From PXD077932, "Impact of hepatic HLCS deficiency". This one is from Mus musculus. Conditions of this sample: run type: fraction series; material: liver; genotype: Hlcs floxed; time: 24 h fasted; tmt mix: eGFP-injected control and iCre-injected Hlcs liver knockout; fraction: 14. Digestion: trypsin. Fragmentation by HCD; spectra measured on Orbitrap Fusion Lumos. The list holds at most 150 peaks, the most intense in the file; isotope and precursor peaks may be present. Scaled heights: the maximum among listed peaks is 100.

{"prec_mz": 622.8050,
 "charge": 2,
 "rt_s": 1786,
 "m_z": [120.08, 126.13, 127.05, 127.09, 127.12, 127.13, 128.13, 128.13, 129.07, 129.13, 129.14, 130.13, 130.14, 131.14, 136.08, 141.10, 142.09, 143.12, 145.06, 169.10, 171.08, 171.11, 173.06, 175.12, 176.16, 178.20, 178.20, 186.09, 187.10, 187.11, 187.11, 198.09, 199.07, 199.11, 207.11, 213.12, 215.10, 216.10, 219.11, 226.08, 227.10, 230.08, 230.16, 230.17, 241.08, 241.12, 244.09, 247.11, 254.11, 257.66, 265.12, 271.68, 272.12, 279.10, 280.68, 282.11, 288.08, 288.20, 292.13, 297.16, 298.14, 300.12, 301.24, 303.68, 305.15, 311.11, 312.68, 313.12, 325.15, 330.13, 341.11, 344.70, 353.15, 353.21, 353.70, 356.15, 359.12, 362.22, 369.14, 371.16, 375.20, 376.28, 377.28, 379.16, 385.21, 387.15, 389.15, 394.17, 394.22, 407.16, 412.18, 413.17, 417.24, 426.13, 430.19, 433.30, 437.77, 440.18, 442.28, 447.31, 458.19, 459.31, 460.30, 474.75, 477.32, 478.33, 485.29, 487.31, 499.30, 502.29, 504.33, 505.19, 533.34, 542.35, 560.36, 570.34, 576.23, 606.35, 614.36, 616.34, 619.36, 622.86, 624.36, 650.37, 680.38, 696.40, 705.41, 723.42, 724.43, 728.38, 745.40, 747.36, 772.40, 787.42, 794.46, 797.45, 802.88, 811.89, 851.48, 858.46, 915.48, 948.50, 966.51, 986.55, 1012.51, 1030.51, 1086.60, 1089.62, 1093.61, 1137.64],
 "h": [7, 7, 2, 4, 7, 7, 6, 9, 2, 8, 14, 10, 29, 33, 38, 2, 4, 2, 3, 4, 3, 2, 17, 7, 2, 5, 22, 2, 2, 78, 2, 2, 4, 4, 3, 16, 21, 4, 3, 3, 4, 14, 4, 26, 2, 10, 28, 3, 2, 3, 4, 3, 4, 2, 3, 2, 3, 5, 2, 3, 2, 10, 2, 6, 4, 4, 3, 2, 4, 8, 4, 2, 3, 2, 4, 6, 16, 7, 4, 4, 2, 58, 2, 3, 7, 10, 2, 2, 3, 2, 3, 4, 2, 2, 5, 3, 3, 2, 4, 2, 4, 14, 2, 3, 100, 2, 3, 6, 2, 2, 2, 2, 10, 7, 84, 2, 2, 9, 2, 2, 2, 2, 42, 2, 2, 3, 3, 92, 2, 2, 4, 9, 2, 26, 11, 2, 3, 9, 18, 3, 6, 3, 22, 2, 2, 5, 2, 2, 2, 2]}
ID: DVDGAYM[Oxidation]TK[TMT6plex], 0.99
Calculated mass: 1243.5957 Da
Mass error: -0.2 ppm
Intensity explained: 65%
Bond coverage: 6 of 8
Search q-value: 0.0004
Source protein: Keratin, type II cytoskeletal 1 (KRT1, P04264)
Position in protein: 290-298
Protein's organism: Homo sapiens
Neutral mass: 1243.595 Da
Peak annotations:
126.13	reporter
127.12	reporter
127.13	reporter
128.13	reporter
128.13	reporter
129.13	reporter
129.14	reporter
130.13	reporter
130.14	reporter
131.14	reporter
136.08	imm(Y)
187.11	a2
215.10	b2
230.17	whole tag
244.09	internal-DGA
272.12	internal-VDG
292.13	internal-GAY
330.13	b3
362.22	y4-CH4SO++
369.14	b4-H2O
376.28	y1
377.28	y1 isotope
385.21	y4-H2O++
387.15	b4
394.22	y4++
407.16	internal-DGAY
430.19	a5
440.18	b5-H2O
458.19	b5
459.31	y2-H2O
460.30	y2-NH3
477.32	y2
478.33	y2 isotope
560.36	y3-CH4SO
606.35	y3-H2O
723.42	y4-CH4SO
724.43	y4-CH4SO isotope
787.42	y4
794.46	y5-CH4SO
851.48	y6-CH4SO
858.46	y5
915.48	y6
966.51	y7-CH4SO
1012.51	y7-H2O
1030.51	y7